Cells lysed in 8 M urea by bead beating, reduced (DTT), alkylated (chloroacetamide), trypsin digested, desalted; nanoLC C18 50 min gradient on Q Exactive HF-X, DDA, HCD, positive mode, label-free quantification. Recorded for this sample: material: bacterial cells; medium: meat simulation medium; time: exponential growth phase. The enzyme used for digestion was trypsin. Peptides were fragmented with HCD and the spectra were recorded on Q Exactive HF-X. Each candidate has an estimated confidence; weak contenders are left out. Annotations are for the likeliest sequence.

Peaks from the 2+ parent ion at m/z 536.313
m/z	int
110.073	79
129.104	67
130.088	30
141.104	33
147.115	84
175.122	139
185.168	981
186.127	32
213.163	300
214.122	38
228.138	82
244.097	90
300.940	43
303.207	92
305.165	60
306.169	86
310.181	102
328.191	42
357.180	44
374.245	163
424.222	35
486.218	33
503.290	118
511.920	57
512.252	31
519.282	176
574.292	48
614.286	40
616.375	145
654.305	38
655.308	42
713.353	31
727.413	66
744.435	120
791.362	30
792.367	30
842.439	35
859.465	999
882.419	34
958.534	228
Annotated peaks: y8 at 859.465, a2 at 185.168, b2 at 213.163, y9 at 958.534, y4 at 374.245, y6 at 616.375, y7 at 744.435, y5 at 503.290, b3-H2O at 310.181, y3 at 303.207, internal-DQ at 244.097, y1 at 147.115, internal-AGV at 228.138, y1-H2O at 129.104, y7-NH3 at 727.413, internal-DQL at 357.180, b3 at 328.191, y8-NH3 at 842.439, y1-NH3 at 130.088
Possible peptides:
1. IVDQLEAGVK (very strong)
Modifications: none | Formula: C47H82N12O16 | Protein match: Dihydrolipoyl dehydrogenase (lpdA, A0A1D2L484) | Location: 96-105 | Taxon: Brochothrix thermosphacta | Order not shown by the fragments: G8-V9